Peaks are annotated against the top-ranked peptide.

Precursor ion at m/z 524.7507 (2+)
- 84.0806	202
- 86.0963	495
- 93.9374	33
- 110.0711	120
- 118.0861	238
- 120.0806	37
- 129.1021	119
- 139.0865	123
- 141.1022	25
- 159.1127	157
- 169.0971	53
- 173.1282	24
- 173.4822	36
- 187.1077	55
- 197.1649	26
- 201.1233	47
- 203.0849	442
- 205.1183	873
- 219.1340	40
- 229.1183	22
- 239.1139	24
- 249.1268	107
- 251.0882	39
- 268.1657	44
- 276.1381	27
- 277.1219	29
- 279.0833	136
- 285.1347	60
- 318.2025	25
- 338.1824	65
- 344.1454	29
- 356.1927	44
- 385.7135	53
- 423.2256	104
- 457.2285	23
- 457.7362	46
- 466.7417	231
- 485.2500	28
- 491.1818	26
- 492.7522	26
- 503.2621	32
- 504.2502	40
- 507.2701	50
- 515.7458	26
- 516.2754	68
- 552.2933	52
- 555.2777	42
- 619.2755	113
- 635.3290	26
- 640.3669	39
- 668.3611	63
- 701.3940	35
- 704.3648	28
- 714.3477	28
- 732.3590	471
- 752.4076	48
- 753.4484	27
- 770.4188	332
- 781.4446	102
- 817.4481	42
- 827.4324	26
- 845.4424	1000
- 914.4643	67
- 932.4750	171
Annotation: 118.0861 [y1 +V] | 219.1340 [y2 +T] | 356.1927 [y3 +H] | 503.2621 [y4 +F] | 770.4188 [y7 +PAV] | 385.7135 [y7++] | 279.0833 [b2 +M(+15.99)M] | 201.1233 [y2-H2O] | 338.1824 [y3-H2O] | 485.2500 [y4-H2O] | 752.4076 [y7-H2O] | 251.0882 [a2] | 492.7522 [parent-CH4SO++] | 515.7458 [parent-H2O++] | 110.0711 [imm. H] | 120.0806 [imm. F]
Likeliest peptide: M(+15.99)MPAVFHTV
ID confidence: 55%
Other possibilities: MM(+15.99)PAVFHTV (confidence 45%)
The doubt is over which residue is modified.
Species: Homo sapiens; Observed mass: 1047.487 Da
Probable co-eluting peptide: KM(+15.99)VEDLISV [z=2] - 205.1183 [y2] | 276.1381 [b2] | 318.2025 [y3] | 504.2502 [b4] | 619.2755 [b5] | 732.3590 [b6] | 845.4424 [b7] | 932.4750 [b8]

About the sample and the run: The sample originates from Homo sapiens. The sample: run type: fraction series; strain: SK-N-MC expressing HLA-A*02:01; material: cells; health: Ewing sarcoma; treatment: interferon gamma; dose: 100 IU/mL; time: 24 h; extract: HLA class I peptides (bb7.2 immunoprecipitation); fraction: 3. Keep in mind that nobody digested this sample with a protease before measuring it. Fragmentation by HCD; spectra measured on Orbitrap Fusion.